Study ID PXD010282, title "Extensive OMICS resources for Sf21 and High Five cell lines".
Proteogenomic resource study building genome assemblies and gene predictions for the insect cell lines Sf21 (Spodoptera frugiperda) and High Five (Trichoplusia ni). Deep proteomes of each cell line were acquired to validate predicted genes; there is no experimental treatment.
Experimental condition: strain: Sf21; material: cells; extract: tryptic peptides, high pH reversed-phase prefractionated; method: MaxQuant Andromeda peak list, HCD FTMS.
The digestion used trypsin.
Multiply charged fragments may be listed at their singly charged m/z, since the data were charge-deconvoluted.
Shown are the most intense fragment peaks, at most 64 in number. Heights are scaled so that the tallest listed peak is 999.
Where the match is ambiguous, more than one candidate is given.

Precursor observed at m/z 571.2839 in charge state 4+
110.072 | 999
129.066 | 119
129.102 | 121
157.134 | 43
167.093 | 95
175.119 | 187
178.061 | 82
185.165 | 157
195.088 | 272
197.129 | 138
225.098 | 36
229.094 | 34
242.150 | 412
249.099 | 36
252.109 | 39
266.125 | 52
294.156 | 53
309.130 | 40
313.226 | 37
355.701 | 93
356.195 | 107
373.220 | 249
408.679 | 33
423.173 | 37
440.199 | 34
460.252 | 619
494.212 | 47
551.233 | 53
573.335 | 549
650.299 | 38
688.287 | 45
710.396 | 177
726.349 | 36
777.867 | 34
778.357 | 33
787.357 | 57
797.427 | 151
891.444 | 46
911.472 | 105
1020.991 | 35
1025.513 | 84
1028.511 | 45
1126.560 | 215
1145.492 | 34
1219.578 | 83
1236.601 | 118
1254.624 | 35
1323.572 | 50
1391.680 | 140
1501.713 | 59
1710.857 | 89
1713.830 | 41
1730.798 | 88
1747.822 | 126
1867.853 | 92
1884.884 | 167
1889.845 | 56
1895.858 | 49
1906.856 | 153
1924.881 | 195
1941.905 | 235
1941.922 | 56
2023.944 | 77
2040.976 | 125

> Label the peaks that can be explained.
m/z 175.119: y1 +R
m/z 373.220: y3 +PT
m/z 460.252: y4 +S
m/z 573.335: y5 +L
m/z 710.396: y6 +H
m/z 355.701: y6++
m/z 797.427: y7 +S
m/z 911.472: y8 +N
m/z 1025.513: y9 +N
m/z 1126.560: y10 +T
m/z 1254.624: y11 +Q
m/z 1391.680: y12 +H
m/z 1747.822: y15 +NNQ
m/z 1884.884: y16 +H
m/z 1941.905: y17 +G
m/z 2040.976: y18 +V
m/z 1020.991: y18++
m/z 129.066: b2 +GA
m/z 242.150: b3 +L
m/z 891.444: b9
m/z 1028.511: b10 +H
m/z 356.195: y3-NH3
m/z 1236.601: y11-H2O
m/z 1730.798: y15-NH3
m/z 1867.853: y16-NH3
m/z 1924.881: y17-NH3
m/z 2023.944: y18-NH3
m/z 777.867: b15-H2O++
m/z 778.357: b15-NH3++
m/z 167.093: int GH-CO
m/z 195.088: int GH
m/z 225.098: int SH
m/z 229.094: int NN
m/z 252.109: int HN
m/z 266.125: int QH
m/z 294.156: int VGH
m/z 309.130: int GHN
m/z 423.173: int GHNN
m/z 494.212: int HNNQ
m/z 110.072: imm H

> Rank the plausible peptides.
GALVGHNNQHQTNNSHLSPTR - 99%

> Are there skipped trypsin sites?
None were missed.

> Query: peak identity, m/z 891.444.
m/z 891.444 is identified as b9, representing the first 9 residues (GALVGHNNQ), charge 1+.